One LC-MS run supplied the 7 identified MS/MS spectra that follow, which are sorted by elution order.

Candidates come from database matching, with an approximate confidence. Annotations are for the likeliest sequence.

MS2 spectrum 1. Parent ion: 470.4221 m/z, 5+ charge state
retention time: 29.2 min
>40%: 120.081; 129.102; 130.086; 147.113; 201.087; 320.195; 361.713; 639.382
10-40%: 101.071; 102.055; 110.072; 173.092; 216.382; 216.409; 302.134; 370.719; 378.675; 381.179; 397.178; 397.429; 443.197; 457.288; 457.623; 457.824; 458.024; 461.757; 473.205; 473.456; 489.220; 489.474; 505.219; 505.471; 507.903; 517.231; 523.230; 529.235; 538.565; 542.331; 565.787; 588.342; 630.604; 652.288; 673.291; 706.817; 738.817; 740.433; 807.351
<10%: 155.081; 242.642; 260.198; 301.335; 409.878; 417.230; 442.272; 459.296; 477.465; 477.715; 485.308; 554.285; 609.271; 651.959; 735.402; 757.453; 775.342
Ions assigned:
m/z 147.113: y1+
m/z 260.198: y2+
m/z 459.296: y4+
m/z 588.342: y5+
m/z 735.402: y6+
m/z 378.675: b6++
m/z 443.197: b7++
m/z 738.817: b13++
m/z 807.351: b14++
m/z 538.565: b14+++
m/z 630.604: b16+++
m/z 673.291: b17+++
m/z 129.102: y1-H2O+
m/z 130.086: y1-NH3+
m/z 442.272: y4-NH3+
m/z 457.623: parent-CH4SO^5
m/z 101.071: immonium Q
m/z 102.055: immonium E
m/z 110.072: immonium H
m/z 120.081: immonium F
m/z 457.824: parent-CH4SO^5 M+1
m/z 458.024: parent-CH4SO^5 M+2
Possible peptides:
1. HRAFEDEM(+15.99)SGRSGHFEQAIK | very likely
Share of listed intensity explained: 39%; Bond coverage: 9 of 19; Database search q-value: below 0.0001; Protein: Spectrin beta chain, non-erythrocytic 1 (Sptbn1, Q62261); Precursor neutral mass: 2347.074 Da
Probably co-isolated: AETPGPQIK/2 at m/z 470.76, with b2+ 201.087, b3+ 302.134, y4+ 485.308, y5+ 542.331, y6+ 639.382, y7+ 740.433

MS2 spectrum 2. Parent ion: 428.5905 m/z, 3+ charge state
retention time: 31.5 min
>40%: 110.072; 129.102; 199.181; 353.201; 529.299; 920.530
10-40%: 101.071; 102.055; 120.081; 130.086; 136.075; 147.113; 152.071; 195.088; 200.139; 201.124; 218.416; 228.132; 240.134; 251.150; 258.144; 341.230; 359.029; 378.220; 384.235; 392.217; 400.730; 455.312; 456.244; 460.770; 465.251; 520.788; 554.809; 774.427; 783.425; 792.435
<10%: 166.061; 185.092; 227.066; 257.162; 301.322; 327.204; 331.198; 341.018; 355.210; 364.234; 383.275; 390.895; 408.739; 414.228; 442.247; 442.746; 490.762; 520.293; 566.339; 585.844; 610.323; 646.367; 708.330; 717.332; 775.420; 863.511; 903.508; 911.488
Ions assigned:
m/z 147.113: y1+
m/z 863.511: y7+
m/z 920.530: y8+
m/z 460.770: y8++
m/z 529.299: y9++
m/z 353.201: y9+++
m/z 585.844: y10++
m/z 390.895: y10+++
m/z 364.234: b3+
m/z 129.102: y1-H2O+
m/z 130.086: y1-NH3+
m/z 257.162: y2-H2O+
m/z 258.144: y2-NH3+
m/z 903.508: y8-NH3+
m/z 520.788: y9-NH3++
m/z 199.181: a2+
m/z 101.071: immonium Q
m/z 110.072: immonium H
m/z 136.075: immonium Y
Possible peptides:
1. LIHGGVRYLQK | near certain
Share of listed intensity explained: 52%; Bond coverage: 5 of 10; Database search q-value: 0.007; Protein: Glycerol-3-phosphate dehydrogenase, mitochondrial (Gpd2, Q64521); Precursor neutral mass: 1282.750 Da

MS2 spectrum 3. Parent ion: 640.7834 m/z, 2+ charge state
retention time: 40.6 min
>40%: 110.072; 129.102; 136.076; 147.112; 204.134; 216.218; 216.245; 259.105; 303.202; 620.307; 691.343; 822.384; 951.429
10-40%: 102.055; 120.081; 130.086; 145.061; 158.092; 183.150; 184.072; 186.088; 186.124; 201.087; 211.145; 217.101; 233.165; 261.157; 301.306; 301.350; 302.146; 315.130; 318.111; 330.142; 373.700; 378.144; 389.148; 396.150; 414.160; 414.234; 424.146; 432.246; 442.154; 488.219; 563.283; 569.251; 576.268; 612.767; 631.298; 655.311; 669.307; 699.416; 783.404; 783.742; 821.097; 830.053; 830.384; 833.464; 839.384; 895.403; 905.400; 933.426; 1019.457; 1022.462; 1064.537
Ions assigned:
m/z 147.112: y1+
m/z 204.134: y2+
m/z 303.202: y3+
m/z 432.246: y4+
m/z 563.283: y5+
m/z 620.307: y6+
m/z 691.343: y7+
m/z 822.384: y8+
m/z 951.429: y9+
m/z 1022.462: y10+
m/z 145.061: b2+
m/z 259.105: b3+
m/z 330.142: b4+
m/z 129.102: y1-H2O+
m/z 130.086: y1-NH3+
m/z 186.124: y2-H2O+
m/z 414.234: y4-H2O+
m/z 302.146: y6-NH3++
m/z 933.426: y9-H2O+
m/z 442.154: b5-NH3+
m/z 158.092: NA-CO internal
m/z 186.088: NA internal
m/z 201.087: AE internal
m/z 315.130: NAE internal
m/z 318.111: GME internal
m/z 389.148: EMAG internal
m/z 102.055: immonium E
Possible peptides:
1. GSNAEMAGMEVGK | near certain
Share of listed intensity explained: 52%; Bond coverage: 11 of 12; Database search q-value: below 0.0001; Protein: Phosphatidylinositol 3,4,5-trisphosphate-dependent Rac exchanger 2 protein (Prex2, Q3LAC4); Precursor neutral mass: 1279.552 Da

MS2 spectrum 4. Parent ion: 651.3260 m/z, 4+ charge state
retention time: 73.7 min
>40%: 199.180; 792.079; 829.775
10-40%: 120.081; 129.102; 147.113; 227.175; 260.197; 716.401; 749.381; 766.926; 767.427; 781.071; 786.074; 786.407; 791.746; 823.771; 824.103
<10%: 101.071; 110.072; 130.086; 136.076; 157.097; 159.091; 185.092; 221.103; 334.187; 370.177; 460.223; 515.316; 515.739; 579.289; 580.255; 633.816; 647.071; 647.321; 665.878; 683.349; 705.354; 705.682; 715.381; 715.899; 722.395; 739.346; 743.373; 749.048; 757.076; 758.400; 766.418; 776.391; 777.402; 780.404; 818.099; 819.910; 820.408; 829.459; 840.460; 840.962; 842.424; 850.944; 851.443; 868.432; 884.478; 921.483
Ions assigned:
m/z 147.113: y1+
m/z 260.197: y2+
m/z 460.223: y8++
m/z 722.395: y13++
m/z 850.944: y15++
m/z 739.346: b7+
m/z 370.177: b7++
m/z 515.739: b9++
m/z 580.255: b10++
m/z 842.424: b15++
m/z 129.102: y1-H2O+
m/z 130.086: y1-NH3+
m/z 647.071: parent-NH3++++
m/z 101.071: immonium Q
m/z 110.072: immonium H
m/z 136.076: immonium Y
m/z 647.321: parent-NH3++++ M+1
m/z 851.443: y15++ M+1
Possible peptides:
1. HARESASYQEALARLEEEGQSLK | very likely
Share of listed intensity explained: 17%; Bond coverage: 7 of 22; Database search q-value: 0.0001; Protein: Glial fibrillary acidic protein (Gfap, P03995); Precursor neutral mass: 2601.275 Da

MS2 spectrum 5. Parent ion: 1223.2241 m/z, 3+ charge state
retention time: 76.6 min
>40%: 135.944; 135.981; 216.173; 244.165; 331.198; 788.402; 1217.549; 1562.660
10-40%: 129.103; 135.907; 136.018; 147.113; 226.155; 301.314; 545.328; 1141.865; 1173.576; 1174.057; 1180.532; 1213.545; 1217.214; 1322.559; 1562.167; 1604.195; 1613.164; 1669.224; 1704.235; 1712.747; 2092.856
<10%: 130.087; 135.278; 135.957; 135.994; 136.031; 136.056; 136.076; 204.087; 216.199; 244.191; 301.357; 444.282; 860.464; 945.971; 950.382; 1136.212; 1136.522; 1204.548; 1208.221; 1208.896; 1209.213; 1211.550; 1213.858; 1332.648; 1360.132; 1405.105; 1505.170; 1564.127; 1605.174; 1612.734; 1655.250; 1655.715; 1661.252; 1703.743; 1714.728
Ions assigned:
m/z 147.113: y1+
m/z 244.165: y2+
m/z 331.198: y3+
m/z 444.282: y4+
m/z 545.328: y5+
m/z 860.464: y8+
m/z 1332.648: y13+
m/z 788.402: y15++
m/z 945.971: y18++
m/z 1141.865: y31+++
m/z 950.382: b8+
m/z 1322.559: b12+
m/z 2092.856: b18+
m/z 1562.167: b28++
m/z 1669.224: b30++
m/z 1712.747: b31++
m/z 129.103: y1-H2O+
m/z 130.087: y1-NH3+
m/z 226.155: y2-H2O+
m/z 1604.195: b29-NH3++
m/z 1703.743: b31-H2O++
m/z 1704.235: b31-NH3++
m/z 1217.214: parent-H2O+++
m/z 1217.549: parent-NH3+++
m/z 136.076: immonium Y
m/z 1562.660: b28++ M+1
Possible peptides:
1. EDMTRSTELGSDYYELSDSRGSAQESLDTISPK | very likely
Share of listed intensity explained: 55%; Bond coverage: 12 of 32; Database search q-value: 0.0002; Protein: Microtubule-associated protein 2 (Map2, P20357); Precursor neutral mass: 3666.650 Da

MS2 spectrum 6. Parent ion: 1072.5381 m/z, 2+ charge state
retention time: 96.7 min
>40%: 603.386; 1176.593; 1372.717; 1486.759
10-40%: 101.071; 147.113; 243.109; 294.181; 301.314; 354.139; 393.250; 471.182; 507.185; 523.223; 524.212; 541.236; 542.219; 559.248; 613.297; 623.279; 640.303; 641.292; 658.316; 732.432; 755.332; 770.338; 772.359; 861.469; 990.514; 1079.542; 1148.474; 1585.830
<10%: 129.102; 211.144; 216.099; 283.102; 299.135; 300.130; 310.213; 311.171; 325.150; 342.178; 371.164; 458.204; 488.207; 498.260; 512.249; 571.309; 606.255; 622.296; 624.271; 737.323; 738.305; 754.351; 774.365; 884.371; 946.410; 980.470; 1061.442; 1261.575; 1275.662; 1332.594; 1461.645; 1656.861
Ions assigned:
m/z 147.113: y1+
m/z 294.181: y2+
m/z 393.250: y3+
m/z 603.386: y5+
m/z 732.432: y6+
m/z 861.469: y7+
m/z 990.514: y8+
m/z 1176.593: y9+
m/z 1275.662: y10+
m/z 1372.717: y11+
m/z 1486.759: y12+
m/z 1585.830: y13+
m/z 1656.861: y14+
m/z 488.207: b5+
m/z 559.248: b6+
m/z 658.316: b7+
m/z 772.359: b8+
m/z 129.102: y1-H2O+
m/z 299.135: b3-H2O+
m/z 471.182: b5-NH3+
m/z 541.236: b6-H2O+
m/z 542.219: b6-NH3+
m/z 640.303: b7-H2O+
m/z 641.292: b7-NH3+
m/z 754.351: b8-H2O+
m/z 755.332: b8-NH3+
m/z 211.144: PI internal
m/z 216.099: SQ internal
m/z 243.109: GNA internal
m/z 300.130: QGN internal
m/z 310.213: PIV internal
m/z 311.171: VNP internal
m/z 342.178: GNAV internal
m/z 512.249: PVWE internal
m/z 770.338: PVWEEE internal
m/z 101.071: immonium Q
Possible peptides:
1. TSQGNAVNPVWEEEPIVFK | near certain
Share of listed intensity explained: 74%; Bond coverage: 13 of 18; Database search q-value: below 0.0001; Precursor neutral mass: 2143.062 Da

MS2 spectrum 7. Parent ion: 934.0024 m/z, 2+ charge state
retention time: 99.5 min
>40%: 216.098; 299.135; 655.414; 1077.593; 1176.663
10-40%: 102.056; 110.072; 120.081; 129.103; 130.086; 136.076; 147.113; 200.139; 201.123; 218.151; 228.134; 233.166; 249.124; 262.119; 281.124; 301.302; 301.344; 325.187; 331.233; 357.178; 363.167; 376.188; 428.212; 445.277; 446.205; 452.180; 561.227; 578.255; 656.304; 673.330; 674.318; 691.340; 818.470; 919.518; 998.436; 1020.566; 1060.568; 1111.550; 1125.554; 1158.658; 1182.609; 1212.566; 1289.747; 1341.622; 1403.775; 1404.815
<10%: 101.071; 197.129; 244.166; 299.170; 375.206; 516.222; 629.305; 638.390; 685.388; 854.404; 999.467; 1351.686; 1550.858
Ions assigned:
m/z 147.113: y1+
m/z 218.151: y2+
m/z 331.233: y3+
m/z 445.277: y4+
m/z 655.414: y6+
m/z 818.470: y7+
m/z 919.518: y8+
m/z 1020.566: y9+
m/z 1077.593: y10+
m/z 1176.663: y11+
m/z 1289.747: y12+
m/z 1403.775: y13+
m/z 1550.858: y14+
m/z 216.098: b2+
m/z 578.255: b5+
m/z 691.340: b6+
m/z 129.103: y1-H2O+
m/z 130.086: y1-NH3+
m/z 200.139: y2-H2O+
m/z 201.123: y2-NH3+
m/z 638.390: y6-NH3+
m/z 1060.568: y10-NH3+
m/z 1158.658: y11-H2O+
m/z 299.135: b3-H2O+
m/z 446.205: b4-H2O+
m/z 561.227: b5-NH3+
m/z 673.330: b6-H2O+
m/z 674.318: b6-NH3+
m/z 249.124: TF internal
m/z 262.119: FN internal
m/z 299.170: NLA internal
m/z 325.187: PIN internal
m/z 363.167: TFN internal
m/z 120.081: immonium F
m/z 136.076: immonium Y
Possible peptides:
1. NTTFNIVGTTYPINLAK | near certain
Share of listed intensity explained: 70%; Bond coverage: 14 of 16; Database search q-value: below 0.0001; Protein: Gamma-aminobutyric acid receptor subunit alpha-3 (Gabra3, P26049); Precursor neutral mass: 1865.990 Da
Probably co-isolated: NLEAVETLGSTSTICSDK/2 at m/z 934.45, with b2+ 228.134, b3+ 357.178, b4+ 428.212, y4+ 452.180, y13+ 1341.622

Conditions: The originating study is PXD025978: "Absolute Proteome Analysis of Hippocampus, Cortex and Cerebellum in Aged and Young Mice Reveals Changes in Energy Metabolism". The sample was sourced from Mus musculus. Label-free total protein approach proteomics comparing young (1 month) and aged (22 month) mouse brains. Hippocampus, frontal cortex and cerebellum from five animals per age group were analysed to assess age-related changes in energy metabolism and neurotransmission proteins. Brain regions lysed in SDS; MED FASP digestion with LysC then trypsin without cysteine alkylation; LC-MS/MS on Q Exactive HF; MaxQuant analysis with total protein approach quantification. Recorded for this sample: strain: C57BL/10J; extract: SDS lysate, MED FASP LysC and trypsin digest. Peptides were produced with trypsin as the protease. Acquired on Q Exactive HF with HCD.